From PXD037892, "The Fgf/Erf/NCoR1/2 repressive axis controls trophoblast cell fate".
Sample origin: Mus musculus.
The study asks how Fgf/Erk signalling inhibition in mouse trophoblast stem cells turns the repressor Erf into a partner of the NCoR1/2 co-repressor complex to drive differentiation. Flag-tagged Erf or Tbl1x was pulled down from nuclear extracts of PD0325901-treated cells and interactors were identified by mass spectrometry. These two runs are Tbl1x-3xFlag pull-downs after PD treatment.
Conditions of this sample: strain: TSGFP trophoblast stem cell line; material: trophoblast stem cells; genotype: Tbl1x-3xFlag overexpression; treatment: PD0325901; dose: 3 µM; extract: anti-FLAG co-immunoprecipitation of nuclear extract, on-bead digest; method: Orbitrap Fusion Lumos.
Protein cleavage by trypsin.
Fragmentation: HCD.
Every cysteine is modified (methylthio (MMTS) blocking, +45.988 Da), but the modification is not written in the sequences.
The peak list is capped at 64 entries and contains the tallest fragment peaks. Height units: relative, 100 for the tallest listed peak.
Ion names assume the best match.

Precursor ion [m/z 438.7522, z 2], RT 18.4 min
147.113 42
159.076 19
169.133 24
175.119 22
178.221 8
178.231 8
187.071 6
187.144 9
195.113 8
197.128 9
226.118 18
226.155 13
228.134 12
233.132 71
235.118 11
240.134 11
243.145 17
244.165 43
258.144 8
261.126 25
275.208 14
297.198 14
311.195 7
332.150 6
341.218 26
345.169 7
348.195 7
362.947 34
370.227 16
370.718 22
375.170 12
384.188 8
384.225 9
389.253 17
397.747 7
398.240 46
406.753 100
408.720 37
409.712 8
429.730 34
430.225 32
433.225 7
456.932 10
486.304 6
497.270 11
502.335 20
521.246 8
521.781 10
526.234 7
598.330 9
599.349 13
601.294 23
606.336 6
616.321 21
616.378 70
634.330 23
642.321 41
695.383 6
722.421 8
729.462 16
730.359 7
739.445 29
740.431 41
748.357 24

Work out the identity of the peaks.
ion	m/z
y1 +K	147.113
y2 +K	275.208
y3 +N	389.253
y4 +I	502.335
y5 +N	616.378
y6 +L	729.462
b2 +M(ox)L	261.126
b3 +N	375.170
y5-NH3	599.349
b2-CH4SO	197.128
a2	233.132
precursor-CH4SO^2+	406.753
internal LNI	341.218

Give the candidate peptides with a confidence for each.
M(ox)LNINKK, near certain

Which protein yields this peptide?
Nucleolar transcription factor 1 (Ubtf, P25976), residues 379 to 385.

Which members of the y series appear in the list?
y1, y2, y3, y4, y5 and y6.

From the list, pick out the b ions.
b2 and b3.